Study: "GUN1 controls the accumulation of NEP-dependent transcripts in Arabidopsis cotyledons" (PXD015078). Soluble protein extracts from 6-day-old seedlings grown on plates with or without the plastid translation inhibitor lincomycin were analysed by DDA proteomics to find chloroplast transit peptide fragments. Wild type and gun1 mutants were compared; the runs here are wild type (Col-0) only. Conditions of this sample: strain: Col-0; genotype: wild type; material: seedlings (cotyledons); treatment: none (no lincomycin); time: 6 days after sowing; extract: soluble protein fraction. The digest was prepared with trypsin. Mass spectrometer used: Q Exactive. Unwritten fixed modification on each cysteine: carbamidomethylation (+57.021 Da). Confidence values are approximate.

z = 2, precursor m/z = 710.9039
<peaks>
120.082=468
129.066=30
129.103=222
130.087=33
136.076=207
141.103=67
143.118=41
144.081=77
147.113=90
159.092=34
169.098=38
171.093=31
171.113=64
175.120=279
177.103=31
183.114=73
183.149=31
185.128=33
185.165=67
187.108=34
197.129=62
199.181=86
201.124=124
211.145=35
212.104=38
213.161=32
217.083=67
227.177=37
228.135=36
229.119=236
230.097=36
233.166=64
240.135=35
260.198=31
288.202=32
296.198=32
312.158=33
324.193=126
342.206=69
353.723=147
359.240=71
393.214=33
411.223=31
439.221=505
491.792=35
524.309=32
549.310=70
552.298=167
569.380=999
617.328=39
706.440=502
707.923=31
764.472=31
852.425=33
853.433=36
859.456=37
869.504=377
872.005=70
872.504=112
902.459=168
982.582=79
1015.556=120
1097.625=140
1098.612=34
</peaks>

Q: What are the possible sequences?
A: (pyro)-QVIDLYHPLALR
Estimated confidence: 99%

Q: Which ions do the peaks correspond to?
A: 136.076: immonium Y | 175.120: y1 | 183.114: a2 | 183.149: internal PL-CO | 185.128: internal LA | 185.165: internal VI-CO | 201.124: internal ID-CO | 211.145: internal PL | 213.161: internal VI | 229.119: internal ID | 288.202: y2 | 296.198: a3 | 324.193: b3 | 342.206: internal IDL | 353.723: y6++ | 359.240: y3 | 411.223: a4 | 439.221: b4 | 491.792: y8++ | 524.309: a5 | 549.310: y9++ | 552.298: b5 | 569.380: y5 | 706.440: y6 | 852.425: b7 | 853.433: b7 iso1 | 869.504: y7 | 982.582: y8 | 1097.625: y9

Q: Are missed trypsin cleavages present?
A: Count: 0.

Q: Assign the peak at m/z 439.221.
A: m/z 439.221, ion b4, the first 4 residues (QVID), charge 1+.

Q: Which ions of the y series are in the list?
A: y1, y2, y3, y5, y6, y7, y8 and y9.

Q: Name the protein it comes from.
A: Cysteine--tRNA ligase, chloroplastic/mitochondrial (SYCO, F4IPY2), residues 341 to 352 (not unique: other genes encoding it, 1).